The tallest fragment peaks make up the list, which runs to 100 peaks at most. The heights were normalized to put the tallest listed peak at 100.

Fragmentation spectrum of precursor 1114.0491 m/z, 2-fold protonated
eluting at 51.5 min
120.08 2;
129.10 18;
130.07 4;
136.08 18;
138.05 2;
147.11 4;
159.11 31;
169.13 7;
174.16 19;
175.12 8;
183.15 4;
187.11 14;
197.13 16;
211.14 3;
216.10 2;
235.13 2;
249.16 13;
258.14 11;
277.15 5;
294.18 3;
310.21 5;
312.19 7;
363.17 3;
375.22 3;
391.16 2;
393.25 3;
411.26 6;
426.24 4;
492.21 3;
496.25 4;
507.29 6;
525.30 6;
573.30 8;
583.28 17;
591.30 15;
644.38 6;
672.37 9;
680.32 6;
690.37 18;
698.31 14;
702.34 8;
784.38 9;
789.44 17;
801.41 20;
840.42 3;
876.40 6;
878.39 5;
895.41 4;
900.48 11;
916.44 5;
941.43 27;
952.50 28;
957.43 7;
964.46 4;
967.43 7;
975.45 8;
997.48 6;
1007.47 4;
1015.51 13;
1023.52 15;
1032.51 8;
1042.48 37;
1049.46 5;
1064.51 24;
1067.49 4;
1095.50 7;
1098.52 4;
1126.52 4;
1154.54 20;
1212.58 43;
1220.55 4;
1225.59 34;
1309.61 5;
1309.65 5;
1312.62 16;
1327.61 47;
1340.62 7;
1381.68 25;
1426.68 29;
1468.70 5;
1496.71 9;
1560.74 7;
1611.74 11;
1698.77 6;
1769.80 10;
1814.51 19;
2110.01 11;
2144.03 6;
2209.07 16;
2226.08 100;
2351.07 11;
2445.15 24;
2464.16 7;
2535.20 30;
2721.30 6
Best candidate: VPITNFEVDGLTGSVDSSAYR (confident)
Modifications: none; Elemental formula: C97H151N25O35; Precursor mass error: +1.4 ppm; Share of listed intensity explained: 37%; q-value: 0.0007
Marked peaks: 175.12 = y1, 496.25 = y4, 583.28 = y5, 698.31 = y6, 941.43 = y9, 1042.48 = y10, 1212.58 = y12, 1327.61 = y13, 1426.68 = y14, 1064.51 = y20 2+, 197.13 = b2, 310.21 = b3, 411.26 = b4, 525.30 = b5, 672.37 = b6, 801.41 = b7, 900.48 = b8, 1015.51 = b9, 1309.61 = y13-H2O, 1007.47 = y19-NH3 2+, 2110.01 = y20-H2O, 393.25 = b4-H2O, 507.29 = b5-H2O, 784.38 = b7-NH3, 169.13 = a2, 363.17 = int(TNF), 391.16 = int(NFE), 426.24 = int(PITN), 492.21 = int(TNFE), 573.30 = int(PITNF), 702.34 = int(PITNFE), 120.08 = imm F, 136.08 = imm Y

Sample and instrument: The proteins were cleaved with trypsin.